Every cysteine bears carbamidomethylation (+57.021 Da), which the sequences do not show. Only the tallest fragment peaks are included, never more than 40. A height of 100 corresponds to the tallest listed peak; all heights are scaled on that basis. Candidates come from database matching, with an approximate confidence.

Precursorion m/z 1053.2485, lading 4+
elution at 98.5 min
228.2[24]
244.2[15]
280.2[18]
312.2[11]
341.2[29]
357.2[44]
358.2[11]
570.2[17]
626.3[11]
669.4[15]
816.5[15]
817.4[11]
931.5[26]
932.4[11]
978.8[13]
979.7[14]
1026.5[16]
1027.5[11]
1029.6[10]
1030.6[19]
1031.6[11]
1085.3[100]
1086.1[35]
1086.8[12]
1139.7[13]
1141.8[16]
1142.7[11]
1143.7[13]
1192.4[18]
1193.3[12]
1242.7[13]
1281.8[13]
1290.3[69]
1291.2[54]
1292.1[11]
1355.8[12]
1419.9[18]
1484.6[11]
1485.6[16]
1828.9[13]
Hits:
1. LNEIDFYEAFMEEPVTIPDKPNSEEEIVN[Deamidated]FVEEHR (prob. 0.85)
Mods: deamidation on N29
Elemental formula: C188H277N43O65S
Precursor error: +5.6 ppm
Explained intensity: 58%
Cleavages seen: 15 of 34
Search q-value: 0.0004
Measured neutral mass: 4208.965 Da
Order not fixed by the main ion series: L1-N2, I4-F10, M11-E13, P14-V15, P18-K20, P21-E26, H34-R35
Peaks accounted for:
m/z 312.2: y2
m/z 570.2: y4
m/z 669.4: y5
m/z 816.5: y6
m/z 931.5: y7
m/z 1030.6: y8
m/z 1143.7: y9
m/z 1828.9: y15
m/z 1085.3: y18++
m/z 1141.8: y19++
m/z 1192.4: y20++
m/z 1290.3: y22++
m/z 228.2: b2
m/z 357.2: b3
m/z 1242.7: b10
m/z 1485.6: b12-NH3
m/z 1484.6: y25++ or b12-H2O
m/z 358.2: b3 isotope
m/z 932.4: y7 isotope
m/z 1031.6: y8 isotope

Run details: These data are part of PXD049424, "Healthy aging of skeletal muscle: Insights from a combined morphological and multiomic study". Origin (species): Homo sapiens. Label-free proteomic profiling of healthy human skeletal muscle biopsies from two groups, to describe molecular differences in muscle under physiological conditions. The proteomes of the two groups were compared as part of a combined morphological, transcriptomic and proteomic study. Recorded for this sample: material: skeletal muscle biopsy; clinical group: healthy (no neuromuscular disorder); extract: whole tissue protein lysate, tryptic digest. The proteins were cleaved with trypsin. Setup: Orbitrap Fusion Lumos, HCD. Fragment masses are of low resolution, good to about 0.5 m/z.